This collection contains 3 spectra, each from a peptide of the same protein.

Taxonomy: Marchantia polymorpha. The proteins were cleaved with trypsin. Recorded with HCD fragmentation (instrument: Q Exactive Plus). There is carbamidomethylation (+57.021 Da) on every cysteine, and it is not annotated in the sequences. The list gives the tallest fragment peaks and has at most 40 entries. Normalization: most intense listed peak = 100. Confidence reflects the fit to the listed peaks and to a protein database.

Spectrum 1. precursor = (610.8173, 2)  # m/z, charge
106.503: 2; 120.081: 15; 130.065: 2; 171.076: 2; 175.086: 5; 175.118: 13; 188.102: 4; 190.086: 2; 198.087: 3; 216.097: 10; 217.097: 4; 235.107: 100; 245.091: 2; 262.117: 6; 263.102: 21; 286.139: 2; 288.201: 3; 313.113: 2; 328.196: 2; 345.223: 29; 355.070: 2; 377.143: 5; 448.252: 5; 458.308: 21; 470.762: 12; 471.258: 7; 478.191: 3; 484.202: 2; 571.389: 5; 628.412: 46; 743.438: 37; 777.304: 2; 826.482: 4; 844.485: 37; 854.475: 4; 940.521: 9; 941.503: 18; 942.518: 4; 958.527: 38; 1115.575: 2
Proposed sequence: DFNTDGLIGLR - 0.99
Peak identities:
y1	175.118
y2	288.201
y3	345.223
y4	458.308
y5	571.389
y6	628.412
y7	743.438
y8	844.485
y9	958.527
b2	263.102
b3	377.143
b4	478.191
y3-NH3	328.196
y8-H2O	826.482
y9-H2O	940.521
y9-NH3	941.503
y9-H2O^2	470.762
y9-NH3^2	471.258
b2-H2O	245.091
a2	235.107
int NT-CO	188.102
int NT-H2O	198.087
int NT	216.097
int FN	262.117
int DGL	286.139
imm(F)	120.081

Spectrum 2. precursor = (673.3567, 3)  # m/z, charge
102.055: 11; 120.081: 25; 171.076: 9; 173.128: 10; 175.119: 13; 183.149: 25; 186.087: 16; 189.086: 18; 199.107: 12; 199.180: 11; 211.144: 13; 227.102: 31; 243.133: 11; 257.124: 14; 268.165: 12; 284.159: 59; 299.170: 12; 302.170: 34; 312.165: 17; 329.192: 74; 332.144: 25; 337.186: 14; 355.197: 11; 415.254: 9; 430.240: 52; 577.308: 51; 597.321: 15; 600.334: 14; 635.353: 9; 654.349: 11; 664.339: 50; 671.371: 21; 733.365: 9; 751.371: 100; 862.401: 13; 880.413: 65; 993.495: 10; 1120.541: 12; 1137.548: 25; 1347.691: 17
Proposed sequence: STLINAAPIGSLESSFTPGR - 0.99
Peak identities:
y1	175.119
y3	329.192
y4	430.240
y5	577.308
y6	664.339
y7	751.371
y8	880.413
y9	993.495
y11	1137.548
y13	1347.691
b2	189.086
b3	302.170
b4	415.254
b6	600.334
b7	671.371
y3-NH3	312.165
y7-H2O	733.365
y8-H2O	862.401
b2-H2O	171.076
b3-H2O	284.159
b7-NH3	654.349
int PI-CO	183.149
int NA	186.087
int TP	199.107
int PI	211.144
int LE	243.133
int NAA	257.124
int PIG	268.165
int INA	299.170
int PIGS	355.197
int PIGSLE	597.321
imm(E)	102.055
imm(F)	120.081

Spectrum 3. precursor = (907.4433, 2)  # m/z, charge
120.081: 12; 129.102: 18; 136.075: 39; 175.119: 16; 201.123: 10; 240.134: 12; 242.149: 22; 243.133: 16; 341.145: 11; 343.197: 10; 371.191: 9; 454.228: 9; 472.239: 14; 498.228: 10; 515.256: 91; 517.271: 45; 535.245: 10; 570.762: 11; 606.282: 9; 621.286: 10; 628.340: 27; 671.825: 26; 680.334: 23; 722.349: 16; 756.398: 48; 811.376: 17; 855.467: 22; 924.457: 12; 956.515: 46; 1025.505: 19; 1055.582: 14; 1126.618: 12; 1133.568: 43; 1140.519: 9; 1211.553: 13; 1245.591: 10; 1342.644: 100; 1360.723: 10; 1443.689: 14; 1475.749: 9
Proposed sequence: GALETPGYTLMYPTSGR - 0.99
Peak identities:
y1	175.119
y5	517.271
y6	680.334
y7	811.376
y8	924.457
y9	1025.505
y11	1245.591
y12	1342.644
y12^2	671.825
y13	1443.689
y13^2	722.349
b3	242.149
b4	371.191
b5	472.239
b5-H2O	454.228
a4	343.197
int LE	243.133
imm(Y)	136.075

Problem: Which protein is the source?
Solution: Lipoxygenase (AXG93_2381s1250, A0A176VNA9).

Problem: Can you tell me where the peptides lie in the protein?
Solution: DFNTDGLIGLR (347-357), STLINAAPIGSLESSFTPGR (658-677), GALETPGYTLMYPTSGR (926-942).

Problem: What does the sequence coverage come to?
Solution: covered=48; length=955 residues; coverage=5%